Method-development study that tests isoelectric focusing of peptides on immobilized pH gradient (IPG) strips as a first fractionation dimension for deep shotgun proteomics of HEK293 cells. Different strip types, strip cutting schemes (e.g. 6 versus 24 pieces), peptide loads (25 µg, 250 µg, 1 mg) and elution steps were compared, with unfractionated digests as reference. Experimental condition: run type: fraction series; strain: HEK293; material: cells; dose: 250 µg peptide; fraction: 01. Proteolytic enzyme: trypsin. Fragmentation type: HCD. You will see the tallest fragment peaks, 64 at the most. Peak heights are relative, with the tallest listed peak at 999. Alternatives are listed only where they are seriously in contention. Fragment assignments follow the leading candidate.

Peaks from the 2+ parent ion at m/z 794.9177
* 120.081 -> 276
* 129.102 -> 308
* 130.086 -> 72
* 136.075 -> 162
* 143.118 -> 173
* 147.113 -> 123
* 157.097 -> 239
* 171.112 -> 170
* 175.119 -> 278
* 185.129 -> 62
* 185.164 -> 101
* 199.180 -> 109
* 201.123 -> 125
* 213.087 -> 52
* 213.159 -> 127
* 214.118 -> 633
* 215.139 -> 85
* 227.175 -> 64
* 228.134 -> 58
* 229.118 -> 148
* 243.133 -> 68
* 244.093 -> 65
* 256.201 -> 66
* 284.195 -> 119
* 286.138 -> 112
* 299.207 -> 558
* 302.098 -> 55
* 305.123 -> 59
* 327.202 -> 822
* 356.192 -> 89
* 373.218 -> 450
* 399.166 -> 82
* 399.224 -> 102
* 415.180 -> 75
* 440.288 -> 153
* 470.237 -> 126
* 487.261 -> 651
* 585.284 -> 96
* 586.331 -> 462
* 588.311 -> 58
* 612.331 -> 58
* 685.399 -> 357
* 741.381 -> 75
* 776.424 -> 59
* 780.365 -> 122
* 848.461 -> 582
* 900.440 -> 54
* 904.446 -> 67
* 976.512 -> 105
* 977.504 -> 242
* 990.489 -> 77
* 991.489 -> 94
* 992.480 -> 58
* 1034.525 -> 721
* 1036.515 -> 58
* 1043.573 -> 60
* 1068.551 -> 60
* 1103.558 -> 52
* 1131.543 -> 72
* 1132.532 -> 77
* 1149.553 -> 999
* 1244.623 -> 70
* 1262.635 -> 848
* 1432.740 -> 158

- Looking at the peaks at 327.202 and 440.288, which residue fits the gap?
  The residue matching the gap of 113.086 is leucine or isoleucine (L/I), residue mass 113.084.

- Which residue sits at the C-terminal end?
  Arginine (R)

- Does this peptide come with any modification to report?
  Modified: yes (carbamylation on the N-terminus).

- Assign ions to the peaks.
  1149.553: y10
1262.635: y11
327.202: b3
1034.525: y9
487.261: y4
214.118: b2
848.461: y7
299.207: a3
586.331: y5
373.218: y3
685.399: y6
129.102: a1
175.119: y1
977.504: y8
157.097: b1
143.118: internal GI-CO
171.112: internal GI
136.075: immonium Y
1432.740: y13
440.288: b4
229.118: internal ID
470.237: y4-NH3
201.123: internal ID-CO
284.195: internal GII
286.138: internal IDG
199.180: internal II-CO
399.224: internal GIID
356.192: y3-NH3
1132.532: y10-NH3
415.180: internal IDGE
741.381: b7
1131.543: y10-H2O
1244.623: y11-H2O
904.446: b8
227.175: internal II
612.331: b6
302.098: internal DGE

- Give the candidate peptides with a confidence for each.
  1. (+43.01)-IGIIDGEYVVNPTR - 0.99

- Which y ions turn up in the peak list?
  y1, y3, y4, y5, y6, y7, y8, y9, y10, y11 and y13.

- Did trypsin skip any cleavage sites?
  None were missed.

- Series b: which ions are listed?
  b1, b2, b3, b4, b6, b7 and b8.

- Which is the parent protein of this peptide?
  Polyribonucleotide nucleotidyltransferase 1, mitochondrial (PNPT1, Q8TCS8), residues 193 to 206.